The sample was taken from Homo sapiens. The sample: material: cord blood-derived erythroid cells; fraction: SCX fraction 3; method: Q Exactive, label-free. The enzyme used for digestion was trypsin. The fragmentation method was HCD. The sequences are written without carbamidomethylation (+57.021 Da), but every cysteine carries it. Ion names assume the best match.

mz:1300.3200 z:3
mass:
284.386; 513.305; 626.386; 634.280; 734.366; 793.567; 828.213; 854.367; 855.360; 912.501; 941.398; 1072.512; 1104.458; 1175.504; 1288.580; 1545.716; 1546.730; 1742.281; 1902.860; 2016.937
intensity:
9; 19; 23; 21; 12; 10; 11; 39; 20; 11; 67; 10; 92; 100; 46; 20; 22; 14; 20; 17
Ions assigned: 634.280 is y6 | 854.367 is y8 | 941.398 is y9 | 1104.458 is y10 | 1175.504 is y11 | 1288.580 is y12 | 1545.716 is y15 | 1902.860 is y18 | 513.305 is b5 | 626.386 is b6 | 1546.730 is y15 isotope
Match: ALTQVLSQANTGGVQSTLLLNNEGSLLAYSGYGDTDAR as its M+1 isotope [80%]
Neutral mass: 3897.938 Da (M+1 peak)